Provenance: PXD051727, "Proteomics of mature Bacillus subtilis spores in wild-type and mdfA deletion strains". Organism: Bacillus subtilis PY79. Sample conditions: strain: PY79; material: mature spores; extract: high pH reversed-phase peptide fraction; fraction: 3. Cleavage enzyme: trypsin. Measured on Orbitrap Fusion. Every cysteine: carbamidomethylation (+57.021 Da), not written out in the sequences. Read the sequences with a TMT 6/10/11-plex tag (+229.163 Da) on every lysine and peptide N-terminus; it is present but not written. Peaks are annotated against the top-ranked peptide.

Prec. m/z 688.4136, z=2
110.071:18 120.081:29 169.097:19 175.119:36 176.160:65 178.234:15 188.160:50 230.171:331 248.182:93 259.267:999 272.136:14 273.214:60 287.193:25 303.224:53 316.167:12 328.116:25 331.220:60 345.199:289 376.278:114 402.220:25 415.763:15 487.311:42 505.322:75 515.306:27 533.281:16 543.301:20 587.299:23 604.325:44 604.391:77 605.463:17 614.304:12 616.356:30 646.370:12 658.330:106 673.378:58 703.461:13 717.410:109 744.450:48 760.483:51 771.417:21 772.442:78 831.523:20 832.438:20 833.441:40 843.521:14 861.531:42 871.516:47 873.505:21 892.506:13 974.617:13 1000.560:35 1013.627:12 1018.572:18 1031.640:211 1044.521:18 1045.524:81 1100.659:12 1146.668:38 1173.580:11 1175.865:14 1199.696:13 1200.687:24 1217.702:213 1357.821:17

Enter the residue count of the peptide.
Length: 9 residues.

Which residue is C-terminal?
K, that is, lysine.

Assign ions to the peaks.
cleaved tag (230.171), b1 (345.199), y1 (376.278), b2 (402.220), a3 (487.311), y2 (505.322), b3 (515.306), y3 (604.391), b4 (616.356), b5 (673.378), y4 (703.461), a6 (744.450), y5 (760.483), b6 (772.442), y6-H2O (843.521), y6 (861.531), b7 (871.516), y7 (974.617), b8 (1000.560), y8-H2O (1013.627), y8 (1031.640)

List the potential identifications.
N(deam)GLTGVVEK
Posterior probability: 99%